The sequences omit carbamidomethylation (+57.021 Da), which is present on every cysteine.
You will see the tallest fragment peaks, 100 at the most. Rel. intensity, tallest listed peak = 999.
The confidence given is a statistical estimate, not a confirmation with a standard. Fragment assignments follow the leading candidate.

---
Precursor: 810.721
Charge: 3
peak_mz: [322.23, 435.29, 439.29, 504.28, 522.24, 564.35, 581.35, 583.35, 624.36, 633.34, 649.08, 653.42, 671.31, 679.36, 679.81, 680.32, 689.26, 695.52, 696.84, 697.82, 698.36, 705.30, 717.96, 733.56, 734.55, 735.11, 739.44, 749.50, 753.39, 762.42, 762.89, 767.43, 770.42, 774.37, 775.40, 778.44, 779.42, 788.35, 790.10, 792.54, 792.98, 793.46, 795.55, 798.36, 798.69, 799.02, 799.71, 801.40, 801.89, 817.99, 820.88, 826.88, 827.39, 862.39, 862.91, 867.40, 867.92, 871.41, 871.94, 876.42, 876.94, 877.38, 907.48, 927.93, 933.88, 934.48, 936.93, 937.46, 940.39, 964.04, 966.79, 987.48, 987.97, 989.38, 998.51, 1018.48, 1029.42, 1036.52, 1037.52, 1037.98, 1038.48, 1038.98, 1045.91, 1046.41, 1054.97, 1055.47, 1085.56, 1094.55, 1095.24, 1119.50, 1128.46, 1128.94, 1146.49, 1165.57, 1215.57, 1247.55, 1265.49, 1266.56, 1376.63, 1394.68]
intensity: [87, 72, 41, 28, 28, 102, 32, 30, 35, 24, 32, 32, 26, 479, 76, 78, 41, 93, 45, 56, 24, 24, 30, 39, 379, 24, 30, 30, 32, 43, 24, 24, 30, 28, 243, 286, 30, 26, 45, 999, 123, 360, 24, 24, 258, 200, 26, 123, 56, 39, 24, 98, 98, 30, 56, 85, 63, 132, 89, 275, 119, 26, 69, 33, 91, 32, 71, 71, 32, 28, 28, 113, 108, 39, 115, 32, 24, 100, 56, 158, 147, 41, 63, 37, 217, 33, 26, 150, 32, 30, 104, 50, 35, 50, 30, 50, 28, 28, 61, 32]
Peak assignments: {"322.23": "y2", "435.29": "y3", "439.29": "b4-H2O", "564.35": "y4", "679.36": "y5", "778.44": "y6", "779.42": "y6 M+1", "826.88": "b14^2", "867.40": "b15-H2O^2", "871.41": "y14^2", "876.42": "b15^2", "907.48": "y7", "933.88": "b16^2", "936.93": "y15^2", "987.48": "y16^2", "998.51": "b17^2", "1018.48": "y8-H2O", "1036.52": "y8", "1037.52": "y8 M+1", "1037.98": "y17^2", "1054.97": "b18^2", "1094.55": "y18^2", "1128.46": "b19^2", "1165.57": "y9", "1265.49": "b11", "1266.56": "y10", "1394.68": "b12"}
Interpretation: ELLTTMGDRFTEEEVDELFR (high, 99%)
Modifications: none
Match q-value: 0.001
Measured neutral mass: 2429.141 Da
Residues the ladder does not order: E1-L2, G7-F10

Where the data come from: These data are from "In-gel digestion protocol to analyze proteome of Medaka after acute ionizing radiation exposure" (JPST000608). Digestion was done with trypsin. Fragment masses are of low resolution, good to about 0.5 m/z.